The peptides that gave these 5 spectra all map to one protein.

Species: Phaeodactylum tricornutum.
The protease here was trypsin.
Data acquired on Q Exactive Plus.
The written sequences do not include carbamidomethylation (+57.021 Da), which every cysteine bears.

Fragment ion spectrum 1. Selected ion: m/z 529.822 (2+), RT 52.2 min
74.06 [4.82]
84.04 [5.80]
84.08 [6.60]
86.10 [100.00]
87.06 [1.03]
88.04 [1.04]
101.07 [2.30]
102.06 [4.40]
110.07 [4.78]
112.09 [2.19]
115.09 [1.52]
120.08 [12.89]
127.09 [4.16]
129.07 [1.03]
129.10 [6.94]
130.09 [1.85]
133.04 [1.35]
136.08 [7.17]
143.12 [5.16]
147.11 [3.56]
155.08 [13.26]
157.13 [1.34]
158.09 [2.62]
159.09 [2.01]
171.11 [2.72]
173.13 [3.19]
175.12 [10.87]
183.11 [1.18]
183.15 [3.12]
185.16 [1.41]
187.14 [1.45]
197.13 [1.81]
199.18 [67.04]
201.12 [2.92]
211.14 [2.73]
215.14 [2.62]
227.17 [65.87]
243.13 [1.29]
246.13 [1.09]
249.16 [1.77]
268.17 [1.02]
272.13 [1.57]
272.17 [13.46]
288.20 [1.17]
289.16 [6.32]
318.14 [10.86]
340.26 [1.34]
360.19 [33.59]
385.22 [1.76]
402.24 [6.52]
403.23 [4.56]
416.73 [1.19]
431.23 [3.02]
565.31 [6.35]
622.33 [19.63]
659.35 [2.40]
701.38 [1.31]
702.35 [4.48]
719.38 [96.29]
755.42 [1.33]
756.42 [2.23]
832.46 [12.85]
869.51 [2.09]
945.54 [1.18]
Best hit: LIIPGYIGGR
Confidence: secure, 99%
Explained peaks: 175.12 (y1), 289.16 (y3), 402.24 (y4), 565.31 (y5), 622.33 (y6), 719.38 (y7), 360.19 (y7 2+), 832.46 (y8), 416.73 (y8 2+), 945.54 (y9), 227.17 (b2), 340.26 (b3), 158.09 (y1-NH3), 272.13 (y3-NH3), 385.22 (y4-NH3), 702.35 (y7-NH3), 199.18 (a2), 127.09 (int PG-CO), 143.12 (int IG-CO), 155.08 (int PG), 171.11 (int IG), 183.15 (int IP-CO), 211.14 (int IP), 268.17 (int IPG), 318.14 (int PGY), 431.23 (int IPGY), 86.10 (immonium L/I), 112.09 (immonium R-NH3), 136.08 (immonium Y)

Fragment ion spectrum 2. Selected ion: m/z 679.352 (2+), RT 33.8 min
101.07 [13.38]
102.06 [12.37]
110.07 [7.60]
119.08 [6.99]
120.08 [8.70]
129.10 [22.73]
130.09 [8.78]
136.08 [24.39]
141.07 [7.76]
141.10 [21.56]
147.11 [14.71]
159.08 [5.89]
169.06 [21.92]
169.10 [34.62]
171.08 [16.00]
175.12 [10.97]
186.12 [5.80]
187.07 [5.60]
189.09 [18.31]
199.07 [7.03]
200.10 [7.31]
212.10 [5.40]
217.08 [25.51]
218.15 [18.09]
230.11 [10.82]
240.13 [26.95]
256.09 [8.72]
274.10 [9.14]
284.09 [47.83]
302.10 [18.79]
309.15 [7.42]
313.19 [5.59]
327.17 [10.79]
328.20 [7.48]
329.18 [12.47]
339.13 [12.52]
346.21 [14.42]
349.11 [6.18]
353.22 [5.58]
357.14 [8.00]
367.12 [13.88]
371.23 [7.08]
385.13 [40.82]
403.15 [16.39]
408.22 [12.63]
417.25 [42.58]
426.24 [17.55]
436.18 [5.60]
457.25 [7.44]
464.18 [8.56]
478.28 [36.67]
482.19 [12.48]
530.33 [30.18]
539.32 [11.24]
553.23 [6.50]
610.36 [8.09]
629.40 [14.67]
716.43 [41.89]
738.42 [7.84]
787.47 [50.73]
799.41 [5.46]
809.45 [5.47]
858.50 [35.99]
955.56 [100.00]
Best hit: EGDTPAASVIAQAK
Confidence: secure, 99%
Explained peaks: 147.11 (y1), 218.15 (y2), 346.21 (y3), 417.25 (y4), 530.33 (y5), 629.40 (y6), 716.43 (y7), 787.47 (y8), 858.50 (y9), 955.56 (y10), 478.28 (y10 2+), 187.07 (b2), 302.10 (b3), 403.15 (b4), 129.10 (y1-H2O), 130.09 (y1-NH3), 328.20 (y3-H2O), 329.18 (y3-NH3), 169.06 (b2-H2O), 284.09 (b3-H2O), 385.13 (b4-H2O), 482.19 (b5-H2O), 553.23 (b6-H2O), 102.06 (a1), 159.08 (a2), 274.10 (a3), 141.10 (int PA-CO), 169.10 (int PA), 189.09 (int DT-CO), 199.07 (int DT-H2O), 200.10 (int AQ), 212.10 (int AAS-H2O), 217.08 (int DT), 230.11 (int AAS), 240.13 (int PAA), 313.19 (int IAQ), 327.17 (int PAAS), 371.23 (int ASVI), 426.24 (int PAASV), 539.32 (int PAASVI), 101.07 (immonium Q)

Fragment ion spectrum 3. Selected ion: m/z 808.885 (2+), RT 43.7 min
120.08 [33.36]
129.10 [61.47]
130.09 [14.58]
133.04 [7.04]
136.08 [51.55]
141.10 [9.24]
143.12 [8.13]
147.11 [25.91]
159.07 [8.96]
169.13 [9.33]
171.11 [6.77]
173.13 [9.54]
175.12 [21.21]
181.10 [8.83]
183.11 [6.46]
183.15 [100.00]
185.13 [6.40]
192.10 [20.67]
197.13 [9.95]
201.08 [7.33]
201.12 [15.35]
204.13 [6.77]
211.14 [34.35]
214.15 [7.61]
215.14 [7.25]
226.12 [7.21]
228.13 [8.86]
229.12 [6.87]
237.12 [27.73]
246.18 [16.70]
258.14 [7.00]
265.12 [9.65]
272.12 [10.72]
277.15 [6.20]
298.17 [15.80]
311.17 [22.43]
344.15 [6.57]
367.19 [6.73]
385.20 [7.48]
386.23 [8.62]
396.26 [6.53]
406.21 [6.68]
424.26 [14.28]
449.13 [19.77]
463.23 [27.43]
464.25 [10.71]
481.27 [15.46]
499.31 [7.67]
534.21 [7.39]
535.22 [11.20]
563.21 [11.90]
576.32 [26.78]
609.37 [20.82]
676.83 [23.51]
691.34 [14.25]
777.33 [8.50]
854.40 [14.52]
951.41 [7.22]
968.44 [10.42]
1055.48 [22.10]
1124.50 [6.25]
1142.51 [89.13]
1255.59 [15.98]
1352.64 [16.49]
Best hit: YTPISSNYDIGCVK
Confidence: secure, 99%
Explained peaks: 147.11 (y1), 246.18 (y2), 406.21 (y3), 463.23 (y4), 576.32 (y5), 691.34 (y6), 854.40 (y7), 968.44 (y8), 1055.48 (y9), 1142.51 (y10), 1255.59 (y11), 1352.64 (y12), 676.83 (y12 2+), 265.12 (b2), 129.10 (y1-H2O), 130.09 (y1-NH3), 951.41 (y8-NH3), 1124.50 (y10-H2O), 344.15 (b3-H2O), 237.12 (a2), 143.12 (int IG-CO), 171.11 (int IG), 173.13 (int IS-CO), 183.11 (int IS-H2O), 183.15 (int PI-CO), 201.12 (int IS), 211.14 (int PI), 229.12 (int DI), 298.17 (int PIS), 385.20 (int PISS), 133.04 (immonium C(cam)), 136.08 (immonium Y)

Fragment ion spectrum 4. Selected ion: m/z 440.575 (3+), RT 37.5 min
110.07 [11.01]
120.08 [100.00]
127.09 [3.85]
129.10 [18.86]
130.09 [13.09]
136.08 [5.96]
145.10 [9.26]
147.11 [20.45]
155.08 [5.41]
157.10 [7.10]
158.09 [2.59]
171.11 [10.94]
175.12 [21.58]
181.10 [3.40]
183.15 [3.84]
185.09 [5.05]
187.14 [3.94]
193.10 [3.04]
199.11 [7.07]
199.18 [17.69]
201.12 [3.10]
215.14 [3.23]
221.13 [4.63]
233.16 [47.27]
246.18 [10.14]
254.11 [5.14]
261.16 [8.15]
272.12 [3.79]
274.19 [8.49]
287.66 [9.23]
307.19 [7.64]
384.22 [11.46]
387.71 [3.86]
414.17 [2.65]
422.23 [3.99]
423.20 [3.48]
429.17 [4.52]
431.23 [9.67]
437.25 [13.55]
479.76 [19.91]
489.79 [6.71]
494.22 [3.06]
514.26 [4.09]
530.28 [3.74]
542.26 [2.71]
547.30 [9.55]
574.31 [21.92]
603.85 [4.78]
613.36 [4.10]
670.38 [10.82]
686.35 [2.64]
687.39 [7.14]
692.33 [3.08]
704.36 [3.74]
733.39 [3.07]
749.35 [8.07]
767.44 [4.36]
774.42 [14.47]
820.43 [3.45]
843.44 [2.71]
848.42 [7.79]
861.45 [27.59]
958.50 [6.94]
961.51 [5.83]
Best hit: FITPSSLHYVR
Confidence: secure, 99%
Explained peaks: 175.12 (y1), 274.19 (y2), 437.25 (y3), 574.31 (y4), 287.66 (y4 2+), 687.39 (y5), 774.42 (y6), 387.71 (y6 2+), 861.45 (y7), 431.23 (y7 2+), 958.50 (y8), 479.76 (y8 2+), 530.28 (y9 2+), 261.16 (b2), 158.09 (y1-NH3), 843.44 (y7-H2O), 422.23 (y7-H2O 2+), 233.16 (a2), 157.10 (int PS-CO), 171.11 (int TP-CO), 181.10 (int TP-H2O), 185.09 (int PS), 187.14 (int IT-CO), 199.11 (int TP), 201.12 (int SL), 215.14 (int IT), 254.11 (int PSS-H2O), 272.12 (int PSS), 110.07 (immonium H), 120.08 (immonium F), 136.08 (immonium Y)

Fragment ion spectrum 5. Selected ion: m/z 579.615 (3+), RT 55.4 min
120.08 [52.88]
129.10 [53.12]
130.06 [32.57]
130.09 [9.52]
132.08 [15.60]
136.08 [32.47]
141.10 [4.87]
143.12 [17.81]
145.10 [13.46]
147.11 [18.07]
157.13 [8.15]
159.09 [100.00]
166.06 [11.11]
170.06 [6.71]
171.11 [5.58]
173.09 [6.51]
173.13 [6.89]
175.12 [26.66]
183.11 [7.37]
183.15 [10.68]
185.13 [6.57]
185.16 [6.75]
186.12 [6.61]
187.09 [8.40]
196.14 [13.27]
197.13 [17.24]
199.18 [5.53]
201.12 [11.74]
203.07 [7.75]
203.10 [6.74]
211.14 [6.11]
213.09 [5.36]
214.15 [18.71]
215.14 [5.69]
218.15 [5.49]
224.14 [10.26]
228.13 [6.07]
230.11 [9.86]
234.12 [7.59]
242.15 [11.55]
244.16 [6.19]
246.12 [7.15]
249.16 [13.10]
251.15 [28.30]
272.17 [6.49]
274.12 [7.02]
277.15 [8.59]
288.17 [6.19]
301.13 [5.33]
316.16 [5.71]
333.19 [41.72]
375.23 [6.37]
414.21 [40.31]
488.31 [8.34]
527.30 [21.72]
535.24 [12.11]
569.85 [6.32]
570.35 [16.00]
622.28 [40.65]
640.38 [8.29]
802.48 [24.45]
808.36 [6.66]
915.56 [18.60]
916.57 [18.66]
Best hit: IHYILSDSWSSDWK
Confidence: secure, 99%
Explained peaks: 147.11 (y1), 333.19 (y2), 535.24 (y4), 622.28 (y5), 808.36 (y6), 251.15 (b2), 414.21 (b3), 527.30 (b4), 640.38 (b5), 129.10 (y1-H2O), 130.09 (y1-NH3), 316.16 (y2-NH3), 136.08 (immonium Y), 159.09 (immonium W)

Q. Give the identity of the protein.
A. Nitrate reductase (Q5EZ46).

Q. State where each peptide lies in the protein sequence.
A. EGDTPAASVIAQAK (60-73), FITPSSLHYVR (121-131), LIIPGYIGGR (296-305), YTPISSNYDIGCVK (691-704), IHYILSDSWSSDWK (824-837).

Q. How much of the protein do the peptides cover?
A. Coverage = 63/910 residues = 7%.